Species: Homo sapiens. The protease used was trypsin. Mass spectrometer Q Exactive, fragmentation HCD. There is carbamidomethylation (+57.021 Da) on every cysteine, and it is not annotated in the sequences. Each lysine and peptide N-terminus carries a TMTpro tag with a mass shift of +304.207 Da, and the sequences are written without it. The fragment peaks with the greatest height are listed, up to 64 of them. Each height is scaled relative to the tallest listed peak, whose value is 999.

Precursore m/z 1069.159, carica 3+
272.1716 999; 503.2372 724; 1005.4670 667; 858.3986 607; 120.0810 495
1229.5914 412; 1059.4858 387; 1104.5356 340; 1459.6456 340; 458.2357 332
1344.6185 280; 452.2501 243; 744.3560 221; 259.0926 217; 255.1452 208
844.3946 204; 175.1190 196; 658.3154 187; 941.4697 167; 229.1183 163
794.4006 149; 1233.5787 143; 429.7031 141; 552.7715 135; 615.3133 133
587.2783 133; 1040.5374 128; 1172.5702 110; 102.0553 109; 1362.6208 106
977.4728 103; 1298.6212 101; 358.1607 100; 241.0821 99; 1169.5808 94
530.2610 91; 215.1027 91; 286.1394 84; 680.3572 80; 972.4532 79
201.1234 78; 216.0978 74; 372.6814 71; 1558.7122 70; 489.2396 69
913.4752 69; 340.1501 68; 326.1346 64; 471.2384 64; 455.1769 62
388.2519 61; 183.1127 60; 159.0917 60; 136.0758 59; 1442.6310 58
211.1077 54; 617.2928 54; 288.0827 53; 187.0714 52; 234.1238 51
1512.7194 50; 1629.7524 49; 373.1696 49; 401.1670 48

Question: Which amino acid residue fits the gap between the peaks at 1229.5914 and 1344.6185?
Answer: The peaks are 115.0271 apart, matching asparagine (N) with deamidation with residue mass 115.0269.

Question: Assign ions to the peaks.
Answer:
- y1 +R, 175.1190
- y2 +P, 272.1716
- y4 +GE, 458.2357
- y5 +E, 587.2783
- y6 +A, 658.3154
- y7 +W, 844.3946
- y8 +Q, 972.4532
- y9 +S, 1059.4858
- y10 +I, 1172.5702
- y11 +G, 1229.5914
- y12 +N(deam), 1344.6185
- y13 +D, 1459.6456
- y14 +V, 1558.7122
- y15 +A, 1629.7524
- b1 +M(ox), 452.2501
- b2 +Y, 615.3133
- b3 +E, 744.3560
- b4 +N, 858.3986
- b5 +F, 1005.4670
- b6 +V, 1104.5356
- b7 +E, 1233.5787
- b8 +E, 1362.6208
- y2-NH3, 255.1452
- y13-NH3, 1442.6310
- b3-CH4SO, 680.3572
- b4-CH4SO, 794.4006
- b5-CH4SO, 941.4697
- b6-CH4SO, 1040.5374
- b7-CH4SO, 1169.5808
- b8-CH4SO, 1298.6212
- b10-CH4SO, 1512.7194
- a5, 977.4728
- internal IS-H2O, 183.1127
- internal DA, 187.0714
- internal IS, 201.1234
- internal VE-H2O, 211.1077
- internal VD, 215.1027
- internal SQ, 216.0978
- internal VE, 229.1183
- internal EE-H2O, 241.0821
- internal EE, 259.0926
- internal VDA, 286.1394
- internal DN(deam)G, 288.0827
- internal VEE-H2O, 340.1501
- internal VEE, 358.1607
- internal N(deam)GIS, 373.1696
- internal DAVD, 401.1670
- imm(E), 102.0553
- imm(F), 120.0810
- imm(Y), 136.0758
- imm(W), 159.0917

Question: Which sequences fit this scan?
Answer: M(ox)YENFVEEVDAVDN(deam)GISQWAEGEPR (99%)

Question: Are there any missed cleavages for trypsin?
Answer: None.

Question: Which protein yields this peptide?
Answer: MYG1 exonuclease (MYG1, Q9HB07), residues 164 to 188.